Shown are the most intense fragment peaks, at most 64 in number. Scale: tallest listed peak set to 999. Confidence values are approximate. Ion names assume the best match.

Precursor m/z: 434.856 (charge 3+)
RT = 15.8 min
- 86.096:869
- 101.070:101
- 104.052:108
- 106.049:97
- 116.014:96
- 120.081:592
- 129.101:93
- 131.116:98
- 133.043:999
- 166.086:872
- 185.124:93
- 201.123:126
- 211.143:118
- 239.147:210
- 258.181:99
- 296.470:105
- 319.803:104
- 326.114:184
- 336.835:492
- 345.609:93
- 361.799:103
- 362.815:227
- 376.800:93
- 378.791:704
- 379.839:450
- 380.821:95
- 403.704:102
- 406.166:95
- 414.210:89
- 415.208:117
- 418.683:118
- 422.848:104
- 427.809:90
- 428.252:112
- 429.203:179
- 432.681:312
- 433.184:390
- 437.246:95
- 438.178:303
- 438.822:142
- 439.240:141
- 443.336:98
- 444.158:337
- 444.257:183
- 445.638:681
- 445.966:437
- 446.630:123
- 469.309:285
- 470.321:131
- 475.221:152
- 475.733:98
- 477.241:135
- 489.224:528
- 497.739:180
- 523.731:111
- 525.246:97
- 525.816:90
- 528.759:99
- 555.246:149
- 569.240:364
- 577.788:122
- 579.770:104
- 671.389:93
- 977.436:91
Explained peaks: 86.10 [imm(L/I)]; 101.07 [imm(Q)]; 104.05 [imm(M)]; 120.08 [imm(F)]; 133.04 [imm(C(cam))]; 166.09 [y(1)]; 326.11 [y(2)]; 406.17 [b(3)]; 432.68 [b(7)++]; 489.22 [b(8)++]; 569.24 [b(9)++]; 977.44 [b(8)]
Peptide call: MHHIGC[Carbamidomethyl]QLC[Carbamidomethyl]F
Probability correct: 0.45
Neutral mass: 1301.546 Da

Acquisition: Digestion was done with trypsin. The experiment used CID for fragmentation.